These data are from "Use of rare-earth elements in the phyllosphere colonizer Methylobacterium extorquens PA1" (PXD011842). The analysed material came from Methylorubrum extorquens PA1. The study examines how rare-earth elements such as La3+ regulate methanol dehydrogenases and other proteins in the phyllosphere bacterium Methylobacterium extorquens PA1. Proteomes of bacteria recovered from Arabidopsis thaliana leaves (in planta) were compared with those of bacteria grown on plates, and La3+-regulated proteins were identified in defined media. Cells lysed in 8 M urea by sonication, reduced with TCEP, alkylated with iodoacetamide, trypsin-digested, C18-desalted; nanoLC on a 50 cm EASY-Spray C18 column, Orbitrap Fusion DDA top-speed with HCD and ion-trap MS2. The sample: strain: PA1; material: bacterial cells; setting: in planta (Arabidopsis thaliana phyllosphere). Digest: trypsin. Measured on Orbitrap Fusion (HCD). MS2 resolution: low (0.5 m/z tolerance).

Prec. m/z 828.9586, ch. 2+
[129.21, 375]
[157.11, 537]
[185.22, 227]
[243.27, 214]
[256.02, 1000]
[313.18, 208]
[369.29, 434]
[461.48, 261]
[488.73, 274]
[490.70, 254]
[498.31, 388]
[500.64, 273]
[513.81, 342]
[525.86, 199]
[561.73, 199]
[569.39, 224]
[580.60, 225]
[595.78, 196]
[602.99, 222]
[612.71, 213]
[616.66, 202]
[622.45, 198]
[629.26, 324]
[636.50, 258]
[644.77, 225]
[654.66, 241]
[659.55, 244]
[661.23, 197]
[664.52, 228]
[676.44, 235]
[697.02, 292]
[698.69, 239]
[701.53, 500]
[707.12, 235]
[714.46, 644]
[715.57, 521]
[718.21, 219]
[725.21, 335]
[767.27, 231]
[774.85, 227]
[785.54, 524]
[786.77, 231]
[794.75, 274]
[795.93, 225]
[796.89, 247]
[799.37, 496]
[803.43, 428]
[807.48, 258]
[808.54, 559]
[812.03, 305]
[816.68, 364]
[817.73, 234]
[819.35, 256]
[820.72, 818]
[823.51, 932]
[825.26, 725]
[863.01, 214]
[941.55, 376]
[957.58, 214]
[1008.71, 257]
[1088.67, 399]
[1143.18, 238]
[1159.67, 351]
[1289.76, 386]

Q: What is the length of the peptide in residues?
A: A total of 14 residues.

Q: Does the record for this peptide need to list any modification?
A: Yes, it carries carbamylation on the N-terminus.

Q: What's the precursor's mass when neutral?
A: 1655.903 Da, i.e. (m/z − 1.00728) × 2.

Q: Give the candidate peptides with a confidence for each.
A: (carb)-LVIEAFNLPENAKR
Match probability: 85%
Competing matches: something unlisted (confidence 15%)

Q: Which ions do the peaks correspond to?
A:
a1 129.21
b1 157.11
b3 369.29
b4 498.31
b5 569.39
y10(2+) 580.60
y11(2+) 644.77
y12(2+) 701.53
y6 714.46
y8 941.55
y9 1088.67
y10 1159.67

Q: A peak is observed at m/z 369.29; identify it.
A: m/z 369.29 is labelled b3, which refers to the first 3 residues (LVI), charge 1+.